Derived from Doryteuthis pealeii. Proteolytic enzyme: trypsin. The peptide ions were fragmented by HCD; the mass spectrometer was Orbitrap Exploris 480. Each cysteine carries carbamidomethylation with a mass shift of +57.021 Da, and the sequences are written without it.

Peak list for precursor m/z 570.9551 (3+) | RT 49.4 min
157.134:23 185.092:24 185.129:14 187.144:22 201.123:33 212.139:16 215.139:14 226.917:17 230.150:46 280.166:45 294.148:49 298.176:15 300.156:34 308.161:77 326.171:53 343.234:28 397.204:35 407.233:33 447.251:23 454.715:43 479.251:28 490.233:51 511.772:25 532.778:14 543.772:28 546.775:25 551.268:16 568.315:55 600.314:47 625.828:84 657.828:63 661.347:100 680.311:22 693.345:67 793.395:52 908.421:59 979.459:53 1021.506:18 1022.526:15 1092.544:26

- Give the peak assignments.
  294.148 -> y2, 407.233 -> y3, 479.251 -> y8++, 543.772 -> y9++, 600.314 -> y10++, 657.828 -> y11++, 693.345 -> y12++, 326.171 -> b3, 397.204 -> b4, 230.150 -> y2-CH4SO, 343.234 -> y3-CH4SO, 447.251 -> y8-CH4SO++, 511.772 -> y9-CH4SO++, 568.315 -> y10-CH4SO++, 625.828 -> y11-CH4SO++, 661.347 -> y12-CH4SO++, 308.161 -> b3-H2O, 551.268 -> b10-NH3++, 185.092 -> a2, 298.176 -> a3, 300.156 -> int(LAD)

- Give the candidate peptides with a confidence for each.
  #1 (-17.03)-QTLADIEARHADIM(+15.99)K - high

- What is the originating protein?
  Syntaxin (O46345), residues 193 to 207.

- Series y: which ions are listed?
  y2, y3, y8, y9, y10, y11 and y12.